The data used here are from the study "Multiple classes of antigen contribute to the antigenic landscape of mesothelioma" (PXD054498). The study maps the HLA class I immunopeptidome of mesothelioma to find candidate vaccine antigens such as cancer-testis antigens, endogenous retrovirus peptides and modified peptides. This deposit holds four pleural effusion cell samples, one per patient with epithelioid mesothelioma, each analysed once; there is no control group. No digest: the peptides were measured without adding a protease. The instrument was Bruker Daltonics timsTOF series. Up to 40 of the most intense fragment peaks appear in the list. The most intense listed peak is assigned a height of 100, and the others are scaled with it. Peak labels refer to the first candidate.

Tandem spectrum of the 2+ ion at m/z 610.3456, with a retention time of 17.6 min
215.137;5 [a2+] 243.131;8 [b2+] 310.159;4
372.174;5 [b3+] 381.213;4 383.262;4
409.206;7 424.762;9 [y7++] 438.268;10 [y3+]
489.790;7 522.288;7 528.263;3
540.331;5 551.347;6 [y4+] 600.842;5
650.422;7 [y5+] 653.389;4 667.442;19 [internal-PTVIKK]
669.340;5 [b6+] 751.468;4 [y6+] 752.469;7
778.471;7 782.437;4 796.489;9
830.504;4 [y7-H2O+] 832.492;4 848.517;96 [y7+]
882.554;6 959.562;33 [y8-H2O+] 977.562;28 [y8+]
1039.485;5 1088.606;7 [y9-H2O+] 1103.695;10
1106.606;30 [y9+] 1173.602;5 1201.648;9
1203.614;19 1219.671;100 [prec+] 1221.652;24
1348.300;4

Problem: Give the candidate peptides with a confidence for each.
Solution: LEEPTVIKKY, probability 0.99